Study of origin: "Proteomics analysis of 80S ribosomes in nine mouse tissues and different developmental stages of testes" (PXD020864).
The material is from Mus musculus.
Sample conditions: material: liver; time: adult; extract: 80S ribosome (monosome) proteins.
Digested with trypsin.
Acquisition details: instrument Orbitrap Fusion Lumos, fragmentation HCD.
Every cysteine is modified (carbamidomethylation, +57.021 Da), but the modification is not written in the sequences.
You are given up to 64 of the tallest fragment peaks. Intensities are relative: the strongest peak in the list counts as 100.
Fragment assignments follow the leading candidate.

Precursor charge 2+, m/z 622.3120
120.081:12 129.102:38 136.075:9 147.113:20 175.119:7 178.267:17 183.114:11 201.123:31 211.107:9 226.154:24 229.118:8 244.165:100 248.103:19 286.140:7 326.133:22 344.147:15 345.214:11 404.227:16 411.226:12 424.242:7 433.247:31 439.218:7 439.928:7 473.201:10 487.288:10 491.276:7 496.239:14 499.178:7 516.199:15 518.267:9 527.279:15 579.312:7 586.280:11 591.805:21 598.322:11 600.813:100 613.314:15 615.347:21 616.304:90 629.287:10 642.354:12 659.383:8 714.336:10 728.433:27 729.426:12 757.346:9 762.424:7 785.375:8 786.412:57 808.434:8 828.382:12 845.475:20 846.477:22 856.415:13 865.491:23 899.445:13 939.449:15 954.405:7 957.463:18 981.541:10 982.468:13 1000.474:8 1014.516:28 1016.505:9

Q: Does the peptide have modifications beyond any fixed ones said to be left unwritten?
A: Yes, it bears carbamylation on the N-terminus.

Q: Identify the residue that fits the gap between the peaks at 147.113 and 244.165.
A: A gap of 97.052 fits proline (P), residue mass 97.053.

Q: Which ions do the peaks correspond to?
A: 244.17 is y2, 129.10 is y1-H2O, 433.25 is y8(2+), 728.43 is y7, 226.15 is y2-H2O, 865.49 is y8, 615.35 is y6, 147.11 is y1, 248.10 is b2, 516.20 is b4, 527.28 is y10(2+), 613.31 is prec-H2O(2+), 828.38 is b7, 120.08 is imm(F), 345.21 is y3, 598.32 is y6-NH3, 487.29 is y5, 629.29 is b5, 757.35 is b6, 1000.47 is b9, 424.24 is y8-H2O(2+)

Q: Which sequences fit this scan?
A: (+43.01)-FGMHLQAATPK, 85%

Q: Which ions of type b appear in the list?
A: b2, b4, b5, b6, b7 and b9.